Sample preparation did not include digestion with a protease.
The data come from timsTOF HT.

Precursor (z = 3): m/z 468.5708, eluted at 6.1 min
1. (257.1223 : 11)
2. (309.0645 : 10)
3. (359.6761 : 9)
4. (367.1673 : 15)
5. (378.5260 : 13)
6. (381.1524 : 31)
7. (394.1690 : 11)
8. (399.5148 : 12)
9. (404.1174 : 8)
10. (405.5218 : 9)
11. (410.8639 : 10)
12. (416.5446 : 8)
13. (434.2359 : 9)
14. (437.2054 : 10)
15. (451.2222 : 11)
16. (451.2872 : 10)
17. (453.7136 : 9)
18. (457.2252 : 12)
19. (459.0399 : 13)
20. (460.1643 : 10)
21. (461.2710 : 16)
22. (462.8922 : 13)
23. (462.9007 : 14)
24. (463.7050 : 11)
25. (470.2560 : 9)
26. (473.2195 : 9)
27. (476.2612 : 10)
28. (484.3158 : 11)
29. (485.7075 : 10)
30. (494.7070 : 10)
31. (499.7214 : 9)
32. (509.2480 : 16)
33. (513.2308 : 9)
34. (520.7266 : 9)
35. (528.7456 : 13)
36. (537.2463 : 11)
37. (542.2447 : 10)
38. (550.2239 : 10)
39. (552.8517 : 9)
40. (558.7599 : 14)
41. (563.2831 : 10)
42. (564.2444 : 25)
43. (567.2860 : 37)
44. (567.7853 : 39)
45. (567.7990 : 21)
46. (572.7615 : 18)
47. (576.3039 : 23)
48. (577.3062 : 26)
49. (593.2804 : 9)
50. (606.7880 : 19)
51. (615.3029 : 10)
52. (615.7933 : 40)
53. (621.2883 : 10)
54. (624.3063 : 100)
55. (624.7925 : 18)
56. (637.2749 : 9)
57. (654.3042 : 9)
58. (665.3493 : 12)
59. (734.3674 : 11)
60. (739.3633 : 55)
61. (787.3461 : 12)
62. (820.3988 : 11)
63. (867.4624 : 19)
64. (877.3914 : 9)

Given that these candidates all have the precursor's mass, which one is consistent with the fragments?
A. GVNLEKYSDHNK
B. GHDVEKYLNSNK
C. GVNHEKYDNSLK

GVNHEKYDNSLK, labeled C. Matched b and y ions per candidate: 3 for A, 0 for B and 10 for C.

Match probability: 99%
Assignments: 624.3063 (y10^2+) | 739.3633 (y6) | 615.7933 (y10-NH3^2+) | 567.7853 (y9^2+ 13C) | 567.2860 (y9^2+) | 381.1524 (int(NHE)) | 564.2444 (b10-NH3^2+) | 576.3039 (y5) | 867.4624 (y7) | 572.7615 (b10^2+) | 461.2710 (y4) | 509.2480 (a5) | 462.8922 (p-NH3^3+) | 378.5260 (y9^3+) | 665.3493 (b6) | 463.7050 (b8-NH3^2+) | 537.2463 (b5) | 615.3029 (y10-H2O^2+) | 520.7266 (b9-NH3^2+) | 434.2359 (y7^2+) | 416.5446 (y10^3+)